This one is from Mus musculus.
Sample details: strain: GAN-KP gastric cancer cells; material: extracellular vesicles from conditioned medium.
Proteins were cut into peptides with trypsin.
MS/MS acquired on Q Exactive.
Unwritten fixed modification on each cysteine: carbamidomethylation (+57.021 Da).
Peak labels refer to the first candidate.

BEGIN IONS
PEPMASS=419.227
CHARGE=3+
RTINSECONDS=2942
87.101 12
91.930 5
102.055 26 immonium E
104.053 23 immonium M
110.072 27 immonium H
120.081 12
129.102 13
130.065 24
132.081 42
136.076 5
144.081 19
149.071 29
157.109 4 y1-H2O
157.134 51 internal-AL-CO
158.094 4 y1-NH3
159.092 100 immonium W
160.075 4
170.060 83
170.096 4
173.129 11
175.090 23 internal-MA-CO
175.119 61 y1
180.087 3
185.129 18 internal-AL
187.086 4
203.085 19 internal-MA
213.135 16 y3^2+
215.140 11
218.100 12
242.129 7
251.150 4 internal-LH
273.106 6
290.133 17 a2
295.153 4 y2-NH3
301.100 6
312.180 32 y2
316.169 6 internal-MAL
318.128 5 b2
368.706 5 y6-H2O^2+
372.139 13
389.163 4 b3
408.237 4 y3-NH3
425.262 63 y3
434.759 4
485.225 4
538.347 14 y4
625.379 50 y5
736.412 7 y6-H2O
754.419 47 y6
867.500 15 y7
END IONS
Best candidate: WMALESILHR [almost certain]
Chemical formula: C57H90N16O14S | Monoisotopic mass: 1254.6543 Da | Explained intensity: 66% | Protein match: Epidermal growth factor receptor (Egfr, Q01279) | Location: 882-891 | Taxon: Mus musculus | Precursor neutral mass: 1254.659 Da